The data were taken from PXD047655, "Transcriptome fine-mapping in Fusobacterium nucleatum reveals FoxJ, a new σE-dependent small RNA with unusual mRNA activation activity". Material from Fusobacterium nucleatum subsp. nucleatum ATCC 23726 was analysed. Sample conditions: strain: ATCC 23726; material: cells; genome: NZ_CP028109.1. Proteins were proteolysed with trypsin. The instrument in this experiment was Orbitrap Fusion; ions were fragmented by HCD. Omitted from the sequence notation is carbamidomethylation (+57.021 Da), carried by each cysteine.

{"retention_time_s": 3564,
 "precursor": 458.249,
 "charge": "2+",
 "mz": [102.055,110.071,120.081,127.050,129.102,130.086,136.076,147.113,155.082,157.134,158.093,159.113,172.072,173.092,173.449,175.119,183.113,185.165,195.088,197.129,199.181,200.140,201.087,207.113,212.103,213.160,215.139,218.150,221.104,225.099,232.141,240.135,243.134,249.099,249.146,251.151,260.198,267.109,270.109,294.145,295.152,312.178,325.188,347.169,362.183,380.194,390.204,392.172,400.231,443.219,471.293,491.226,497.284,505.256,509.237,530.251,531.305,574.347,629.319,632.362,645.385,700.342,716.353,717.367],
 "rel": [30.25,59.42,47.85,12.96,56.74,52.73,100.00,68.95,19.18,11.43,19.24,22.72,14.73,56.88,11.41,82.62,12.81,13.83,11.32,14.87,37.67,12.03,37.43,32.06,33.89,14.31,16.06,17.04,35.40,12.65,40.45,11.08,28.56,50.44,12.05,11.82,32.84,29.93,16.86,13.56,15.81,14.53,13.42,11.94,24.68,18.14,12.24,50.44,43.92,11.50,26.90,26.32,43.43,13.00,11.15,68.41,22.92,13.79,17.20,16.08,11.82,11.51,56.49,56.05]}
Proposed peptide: EHLEFIK
Match confidence: 99%
Modifications: none | Intensity explained: 29% | Bonds covered: 5 of 6 | Source protein: Transcriptional regulator, TetR family (HMPREF0397_1745, D5REW0) | Location: 197-203 | Precursor neutral mass: 914.483 Da | Order not shown by the fragments: E1-H2
Fragment assignments:
147.113 y1
260.198 y2
267.109 b2
380.194 b3
509.237 b4
129.102 y1-18
130.086 y1-17
632.362 y5-17
249.099 b2-18
362.183 b3-18
491.226 b4-18
102.055 a1
390.204 int. LEF
110.071 imm H
120.081 imm F